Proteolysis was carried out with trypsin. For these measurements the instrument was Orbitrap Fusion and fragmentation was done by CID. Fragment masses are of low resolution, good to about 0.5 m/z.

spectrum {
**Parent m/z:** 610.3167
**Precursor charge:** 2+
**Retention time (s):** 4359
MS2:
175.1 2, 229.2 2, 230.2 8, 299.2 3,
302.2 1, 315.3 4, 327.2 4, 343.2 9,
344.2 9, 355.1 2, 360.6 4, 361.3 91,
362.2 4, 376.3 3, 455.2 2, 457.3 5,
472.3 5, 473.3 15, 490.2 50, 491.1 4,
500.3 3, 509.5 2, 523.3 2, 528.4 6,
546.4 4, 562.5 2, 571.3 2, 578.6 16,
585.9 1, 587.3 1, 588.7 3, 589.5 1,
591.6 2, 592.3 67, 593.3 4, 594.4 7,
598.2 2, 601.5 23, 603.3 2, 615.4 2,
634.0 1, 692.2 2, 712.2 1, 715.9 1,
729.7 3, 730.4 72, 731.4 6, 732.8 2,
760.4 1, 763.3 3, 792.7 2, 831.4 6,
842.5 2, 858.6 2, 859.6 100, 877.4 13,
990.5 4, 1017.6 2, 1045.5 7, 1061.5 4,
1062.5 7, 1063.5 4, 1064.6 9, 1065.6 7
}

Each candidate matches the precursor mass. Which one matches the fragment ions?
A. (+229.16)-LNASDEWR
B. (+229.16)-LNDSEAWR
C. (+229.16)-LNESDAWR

Pick A, (+229.16)-LNASDEWR.

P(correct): 0.99
Assigned peaks: 175.1 (y1+), 315.3 (a1+), 343.2 (b1+ or y2-H2O+), 361.3 (y2+), 362.2 (y2+ iso1), 457.3 (b2+), 472.3 (y3-H2O+), 473.3 (y3-NH3+), 490.2 (y3+), 491.1 (y3+ iso1), 500.3 (a3+), 528.4 (b3+), 601.5 (parent-H2O++), 615.4 (b4+), 730.4 (b5+), 731.4 (b5+ iso1), 842.5 (b6-NH3+), 859.6 (b6+), 877.4 (y7+), 1017.6 (a7+), 1045.5 (b7+)